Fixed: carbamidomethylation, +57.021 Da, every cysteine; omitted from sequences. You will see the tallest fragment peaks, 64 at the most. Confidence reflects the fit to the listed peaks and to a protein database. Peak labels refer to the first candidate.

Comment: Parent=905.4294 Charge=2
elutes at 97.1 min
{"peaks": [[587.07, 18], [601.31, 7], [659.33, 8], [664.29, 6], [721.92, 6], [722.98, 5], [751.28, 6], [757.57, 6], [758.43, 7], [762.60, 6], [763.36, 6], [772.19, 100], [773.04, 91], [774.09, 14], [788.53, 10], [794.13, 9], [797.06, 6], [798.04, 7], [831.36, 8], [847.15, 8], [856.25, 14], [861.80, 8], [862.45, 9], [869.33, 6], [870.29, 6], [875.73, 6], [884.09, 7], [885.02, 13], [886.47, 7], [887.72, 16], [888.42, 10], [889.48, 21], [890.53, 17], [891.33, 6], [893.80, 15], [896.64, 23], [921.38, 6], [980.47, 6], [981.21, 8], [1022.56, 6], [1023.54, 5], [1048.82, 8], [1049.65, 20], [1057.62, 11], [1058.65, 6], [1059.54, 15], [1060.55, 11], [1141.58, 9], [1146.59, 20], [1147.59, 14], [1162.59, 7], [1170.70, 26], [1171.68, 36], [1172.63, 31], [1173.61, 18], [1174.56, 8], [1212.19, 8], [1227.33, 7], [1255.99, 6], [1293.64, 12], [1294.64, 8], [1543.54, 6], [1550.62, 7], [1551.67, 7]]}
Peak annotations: 659.33 -> y6, 889.48 -> y8 +TE, 1059.54 -> y10 +GL, 1146.59 -> y11 +S, 1293.64 -> y12 +F, 664.29 -> b6, 751.28 -> b7 +S, 921.38 -> b9 +GL, 1022.56 -> b10 +T, 1550.62 -> b15, 788.53 -> y7 or y15-18^2+, 896.64 -> precursor-18^2+, 1060.55 -> y10 13C, 1147.59 -> y11 13C, 1294.64 -> y12 13C, 1551.67 -> b15 13C
Rank 1: SENADFSGLTEDNGLKL (prob. 90%)
Molecular formula: C76H120N20O31 | Mass error: +0.8 ppm | Intensity explained: 21% | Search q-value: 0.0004 | Species: Homo sapiens

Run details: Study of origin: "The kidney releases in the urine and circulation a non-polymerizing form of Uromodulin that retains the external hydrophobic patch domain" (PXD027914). The specimen is from Homo sapiens. Sample details: method: Orbitrap Fusion Lumos, chymotrypsin digest, CID. The protease used was chymotrypsin. Fragmentation used: CID. MS2 resolution: low (0.5 m/z tolerance).